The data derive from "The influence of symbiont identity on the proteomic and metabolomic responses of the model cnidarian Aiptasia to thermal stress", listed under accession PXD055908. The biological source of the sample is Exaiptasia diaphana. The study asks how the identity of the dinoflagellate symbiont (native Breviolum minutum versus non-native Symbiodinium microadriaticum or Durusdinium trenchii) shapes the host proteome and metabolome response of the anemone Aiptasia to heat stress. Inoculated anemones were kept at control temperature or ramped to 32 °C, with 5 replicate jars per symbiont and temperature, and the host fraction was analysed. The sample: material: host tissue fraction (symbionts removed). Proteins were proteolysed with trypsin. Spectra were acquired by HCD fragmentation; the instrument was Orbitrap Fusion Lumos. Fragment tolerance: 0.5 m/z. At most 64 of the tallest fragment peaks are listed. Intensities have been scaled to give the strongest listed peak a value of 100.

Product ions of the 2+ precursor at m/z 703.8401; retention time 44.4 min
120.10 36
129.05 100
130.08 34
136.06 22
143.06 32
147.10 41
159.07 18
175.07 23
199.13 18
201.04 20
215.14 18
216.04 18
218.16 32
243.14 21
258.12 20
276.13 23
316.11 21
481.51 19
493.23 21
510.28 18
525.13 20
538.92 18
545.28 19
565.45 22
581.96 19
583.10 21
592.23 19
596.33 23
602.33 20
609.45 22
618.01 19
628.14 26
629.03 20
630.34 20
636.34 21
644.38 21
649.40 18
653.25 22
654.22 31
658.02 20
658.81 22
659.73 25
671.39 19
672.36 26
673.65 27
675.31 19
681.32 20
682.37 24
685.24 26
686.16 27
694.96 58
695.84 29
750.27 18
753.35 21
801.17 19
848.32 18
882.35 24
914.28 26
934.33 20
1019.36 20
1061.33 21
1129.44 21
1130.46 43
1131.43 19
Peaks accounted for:
147.10 y1 +K
218.16 y2 +A
493.23 y4 +FQ
753.35 y6 +FL
882.35 y7 +E
1019.36 y8 +H
510.28 y8(2+)
538.92 y9(2+) +G
596.33 y10(2+) +D
653.25 y11(2+) +N
216.04 b2 +TN
525.13 b5 +DGH
654.22 b6 +E
801.17 b7 +F
914.28 b8 +L
1061.33 b9 +F
129.05 y1-H2O
199.13 b2-NH3
694.96 p-H2O(2+)
120.10 imm. F
Top candidate: TNDGHEFLFQAK, probability 0.99
Mods: none | Monoisotopic mass: 1405.6626 Da | Precursor mass error: +2.1 ppm | Share of listed intensity explained: 37% | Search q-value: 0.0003 | Precursor neutral mass: 1405.666 Da | Residues whose order the peaks leave open: none